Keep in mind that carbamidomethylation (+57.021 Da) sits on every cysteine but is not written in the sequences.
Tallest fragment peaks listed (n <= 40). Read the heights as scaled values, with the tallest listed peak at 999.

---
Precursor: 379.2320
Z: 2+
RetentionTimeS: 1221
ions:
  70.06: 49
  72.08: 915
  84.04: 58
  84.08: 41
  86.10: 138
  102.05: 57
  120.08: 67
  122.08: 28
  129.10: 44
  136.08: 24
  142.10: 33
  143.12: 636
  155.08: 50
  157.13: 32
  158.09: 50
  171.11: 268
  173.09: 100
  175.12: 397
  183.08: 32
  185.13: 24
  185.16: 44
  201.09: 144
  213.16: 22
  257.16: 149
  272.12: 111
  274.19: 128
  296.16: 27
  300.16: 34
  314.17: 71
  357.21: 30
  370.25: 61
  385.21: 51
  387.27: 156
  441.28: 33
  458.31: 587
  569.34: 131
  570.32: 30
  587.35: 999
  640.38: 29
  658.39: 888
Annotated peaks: 175.12 y(1) +R, 274.19 y(2) +V, 387.27 y(3) +I, 458.31 y(4) +A, 587.35 y(5) +E, 658.39 y(6) +A, 171.11 b(2) +VA, 300.16 b(3) +E, 158.09 y(1)-NH3, 257.16 y(2)-NH3, 370.25 y(3)-NH3, 441.28 y(4)-NH3, 569.34 y(5)-H2O, 570.32 y(5)-NH3, 640.38 y(6)-H2O, 143.12 a(2), 157.13 int AI-CO, 173.09 int AE-CO, 183.08 int AE-H2O, 185.13 int AI, 185.16 int IV-CO, 201.09 int AE, 213.16 int IV, 272.12 int AEA, 296.16 int EAI-H2O, 314.17 int EAI, 385.21 int AEAI, 72.08 imm(V), 84.04 imm(E-H2O), 86.10 imm(L/I), 102.05 imm(E)
Ranking:
1) VAEAIVR	99%
Modifications: none; Precursor error: +0.1 ppm; Share of listed intensity explained: 95%; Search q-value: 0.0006; Source protein: ARC6 IMS domain-containing protein (KIW84_060142, A0A9D4W021); Protein positions: 671-677

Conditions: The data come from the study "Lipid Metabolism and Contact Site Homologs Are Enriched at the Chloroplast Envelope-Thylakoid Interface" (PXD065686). Species: Lathyrus oleraceus. The sample: material: chloroplast membrane fraction; extract: sucrose gradient membrane fraction, in-gel tryptic digest. Proteins were cut into peptides with trypsin. Measured on Orbitrap Eclipse.